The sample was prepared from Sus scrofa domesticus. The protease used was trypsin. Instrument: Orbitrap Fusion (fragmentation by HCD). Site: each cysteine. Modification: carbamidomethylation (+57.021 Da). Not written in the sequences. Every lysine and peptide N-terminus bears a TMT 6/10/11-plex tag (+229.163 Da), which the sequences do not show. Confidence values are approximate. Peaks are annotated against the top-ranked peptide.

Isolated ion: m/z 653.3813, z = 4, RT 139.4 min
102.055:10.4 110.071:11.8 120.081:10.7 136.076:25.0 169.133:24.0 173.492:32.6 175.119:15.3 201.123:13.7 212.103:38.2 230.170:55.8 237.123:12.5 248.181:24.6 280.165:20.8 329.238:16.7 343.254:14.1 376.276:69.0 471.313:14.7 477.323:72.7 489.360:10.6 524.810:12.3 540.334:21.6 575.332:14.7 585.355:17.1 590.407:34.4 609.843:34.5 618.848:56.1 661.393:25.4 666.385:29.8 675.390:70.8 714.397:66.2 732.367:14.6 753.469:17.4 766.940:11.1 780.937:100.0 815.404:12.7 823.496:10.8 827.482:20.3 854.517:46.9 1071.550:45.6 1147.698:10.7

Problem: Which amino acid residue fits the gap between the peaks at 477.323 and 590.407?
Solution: Subtraction gives 113.084, which matches the residue mass of leucine or isoleucine (L/I) (113.084).

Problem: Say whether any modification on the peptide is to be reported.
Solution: The answer is no.

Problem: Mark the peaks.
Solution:
mz,ion
376.276,y1
477.323,y2
590.407,y3
753.469,y4
854.517,y5
823.496,b6
524.810,b8^2+
575.332,b9^2+
618.848,b10^2+
675.390,b11^2+
780.937,b13^2+
609.843,b10-18^2+
666.385,b11-18^2+
201.123,int SL
212.103,int PN
136.076,immonium Y
230.170,tag ion

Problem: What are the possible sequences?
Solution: RTPAPAPQTSLPNPVTYLTK (prob. 99%)

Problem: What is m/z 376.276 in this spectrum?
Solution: For m/z 376.276, the assignment is y1: the last residue (K), charge 1+.

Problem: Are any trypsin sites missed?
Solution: Number missed: 1, directly after R1.